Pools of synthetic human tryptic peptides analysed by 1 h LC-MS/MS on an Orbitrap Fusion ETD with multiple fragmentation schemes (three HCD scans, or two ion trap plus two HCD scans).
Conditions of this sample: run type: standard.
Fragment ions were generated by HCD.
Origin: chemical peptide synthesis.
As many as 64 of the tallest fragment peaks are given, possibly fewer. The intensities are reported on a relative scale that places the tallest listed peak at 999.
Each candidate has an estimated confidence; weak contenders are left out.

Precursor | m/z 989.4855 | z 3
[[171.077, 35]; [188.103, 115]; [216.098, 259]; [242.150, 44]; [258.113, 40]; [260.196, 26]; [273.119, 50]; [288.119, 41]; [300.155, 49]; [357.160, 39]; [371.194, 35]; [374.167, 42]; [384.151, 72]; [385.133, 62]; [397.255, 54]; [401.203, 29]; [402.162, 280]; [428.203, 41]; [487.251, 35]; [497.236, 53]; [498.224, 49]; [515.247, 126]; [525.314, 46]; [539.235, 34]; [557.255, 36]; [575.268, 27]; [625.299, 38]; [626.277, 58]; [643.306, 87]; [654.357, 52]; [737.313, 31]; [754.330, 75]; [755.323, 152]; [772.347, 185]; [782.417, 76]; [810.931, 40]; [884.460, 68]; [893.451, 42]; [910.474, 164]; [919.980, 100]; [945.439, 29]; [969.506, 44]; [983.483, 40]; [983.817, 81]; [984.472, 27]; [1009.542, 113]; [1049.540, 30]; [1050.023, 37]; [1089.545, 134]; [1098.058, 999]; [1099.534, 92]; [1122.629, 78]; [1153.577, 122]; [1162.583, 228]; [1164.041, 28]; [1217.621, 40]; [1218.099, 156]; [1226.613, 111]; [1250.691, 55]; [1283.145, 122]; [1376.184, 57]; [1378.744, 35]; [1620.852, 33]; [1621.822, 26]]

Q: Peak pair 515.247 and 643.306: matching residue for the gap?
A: The residue matching the gap of 128.059 is glutamine (Q), residue mass 128.059.

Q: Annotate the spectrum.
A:
a_2: 188.103
b_2: 216.098
internal LQ: 242.150
y_2: 260.196
b_3: 273.119
internal TGE: 288.119
internal GEL: 300.155
internal PC[Carbamidomethyl]V: 357.160
internal ELQ: 371.194
a_4: 374.167
b_4-H2O: 384.151
b_4-NH3: 385.133
y_3: 397.255
internal TGEL: 401.203
b_4: 402.162
a_5: 487.251
b_5-H2O: 497.236
b_5-NH3: 498.224
b_5: 515.247
y_4: 525.314
internal PC[Carbamidomethyl]VAF: 575.268
b_6-H2O: 625.299
b_6-NH3: 626.277
b_6: 643.306
y_5: 654.357
b_7-H2O: 754.330
b_7-NH3: 755.323
b_7: 772.347
y_6: 782.417
y_13^2: 810.931
y_14^2: 884.460
y_7-NH3: 893.451
y_7: 910.474
y_15^2: 919.980
y_16^2: 969.506
parent-H2O^3: 983.483
parent-NH3^3: 983.817
y_8: 1009.542
y_17^2: 1049.540
y_18-NH3^2: 1089.545
y_18^2: 1098.058
y_9: 1122.629
y_19-H2O^2: 1153.577
y_19^2: 1162.583
y_20-NH3^2: 1218.099
y_20^2: 1226.613
y_10: 1250.691
y_21^2: 1283.145
y_23^2: 1376.184
y_11: 1378.744
y_13: 1620.852

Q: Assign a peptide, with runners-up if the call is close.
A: NTGELQEPC[Carbamidomethyl]VAFNQQQLVQQEQHLK (confidence 0.99)

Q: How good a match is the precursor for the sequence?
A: Using the theoretical m/z of 989.4857, one obtains an error of -0.2 ppm.

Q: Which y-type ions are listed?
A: y2, y3, y4, y5, y6, y7, y8, y9, y10, y11, y13, y14, y15, y16, y17, y18, y19, y20, y21 and y23.